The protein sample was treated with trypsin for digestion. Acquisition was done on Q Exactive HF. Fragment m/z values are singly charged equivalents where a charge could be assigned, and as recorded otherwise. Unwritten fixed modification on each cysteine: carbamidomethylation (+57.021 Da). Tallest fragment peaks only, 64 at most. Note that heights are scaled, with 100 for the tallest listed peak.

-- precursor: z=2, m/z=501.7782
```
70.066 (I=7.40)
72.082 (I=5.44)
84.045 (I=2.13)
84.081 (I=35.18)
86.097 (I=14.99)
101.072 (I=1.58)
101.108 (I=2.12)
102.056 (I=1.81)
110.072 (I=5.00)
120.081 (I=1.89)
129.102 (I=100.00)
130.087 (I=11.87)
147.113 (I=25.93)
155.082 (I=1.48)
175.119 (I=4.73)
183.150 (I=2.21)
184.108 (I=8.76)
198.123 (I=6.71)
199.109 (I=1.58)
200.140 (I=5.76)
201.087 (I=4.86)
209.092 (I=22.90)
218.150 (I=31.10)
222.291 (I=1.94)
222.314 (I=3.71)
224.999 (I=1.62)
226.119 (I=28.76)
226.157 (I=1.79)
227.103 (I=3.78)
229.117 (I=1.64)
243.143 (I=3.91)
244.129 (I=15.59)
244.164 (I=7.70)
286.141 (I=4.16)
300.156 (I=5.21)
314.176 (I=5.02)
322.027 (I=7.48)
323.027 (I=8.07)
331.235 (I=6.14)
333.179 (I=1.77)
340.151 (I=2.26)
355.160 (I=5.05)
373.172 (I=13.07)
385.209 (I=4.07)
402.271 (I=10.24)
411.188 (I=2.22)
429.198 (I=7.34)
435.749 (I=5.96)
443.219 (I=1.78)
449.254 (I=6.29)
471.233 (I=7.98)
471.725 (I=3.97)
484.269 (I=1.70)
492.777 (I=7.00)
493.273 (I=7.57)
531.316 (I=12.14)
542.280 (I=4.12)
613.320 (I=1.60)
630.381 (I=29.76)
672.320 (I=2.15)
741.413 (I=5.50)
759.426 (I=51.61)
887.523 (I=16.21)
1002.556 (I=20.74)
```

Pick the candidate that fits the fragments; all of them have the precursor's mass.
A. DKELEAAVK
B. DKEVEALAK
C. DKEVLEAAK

DKEVEALAK (B).

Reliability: confident
Explained peaks: 129.10 is y1-H2O | 759.43 is y7 | 84.08 is imm K-NH3 | 218.15 is y2 | 630.38 is y6 | 226.12 is b2-H2O | 147.11 is y1 | 887.52 is y8 | 244.13 is b2 | 86.10 is imm L/I | 373.17 is b3 | 531.32 is y5 | 130.09 is y1-NH3 | 402.27 is y4 | 429.20 is int. EVEA | 492.78 is parent-H2O++ | 331.24 is y3 | 435.75 is y8-NH3++ | 200.14 is y2-H2O | 741.41 is y7-H2O | 72.08 is imm V | 300.16 is int. VEA | 355.16 is b3-H2O | 201.09 is int. EA | 385.21 is int. EALA | 227.10 is b2-NH3 | 672.32 is b6 | 84.05 is imm E-H2O | 101.11 is imm K | 102.06 is imm E | 229.12 is int. EV